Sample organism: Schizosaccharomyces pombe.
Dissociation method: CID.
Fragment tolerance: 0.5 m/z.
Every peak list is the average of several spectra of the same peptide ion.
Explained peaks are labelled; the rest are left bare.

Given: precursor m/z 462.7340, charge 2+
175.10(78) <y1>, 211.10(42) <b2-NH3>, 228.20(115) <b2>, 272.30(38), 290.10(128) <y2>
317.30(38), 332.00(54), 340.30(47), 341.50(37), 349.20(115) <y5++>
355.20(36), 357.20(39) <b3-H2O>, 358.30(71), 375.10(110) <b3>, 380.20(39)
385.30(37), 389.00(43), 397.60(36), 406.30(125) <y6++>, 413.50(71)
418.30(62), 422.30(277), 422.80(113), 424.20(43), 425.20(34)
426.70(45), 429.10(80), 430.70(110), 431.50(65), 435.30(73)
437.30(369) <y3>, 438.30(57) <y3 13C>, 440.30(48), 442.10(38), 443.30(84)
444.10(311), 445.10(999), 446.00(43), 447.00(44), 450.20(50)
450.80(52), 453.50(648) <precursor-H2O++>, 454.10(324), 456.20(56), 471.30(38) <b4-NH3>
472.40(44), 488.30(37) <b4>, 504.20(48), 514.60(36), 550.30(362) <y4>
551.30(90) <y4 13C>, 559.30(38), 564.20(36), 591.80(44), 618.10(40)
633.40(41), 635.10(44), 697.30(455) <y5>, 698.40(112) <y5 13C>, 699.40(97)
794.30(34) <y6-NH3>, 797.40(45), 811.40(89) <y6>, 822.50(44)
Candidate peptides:
* LNM(+15.99)LFDR (almost certain)
Modifications: oxidation on M3
Formula: C40H65N11O12S
Monoisotopic mass: 923.4535 Da
Backbone bonds with an ion: 6 of 6
Order not fixed by the main ion series: none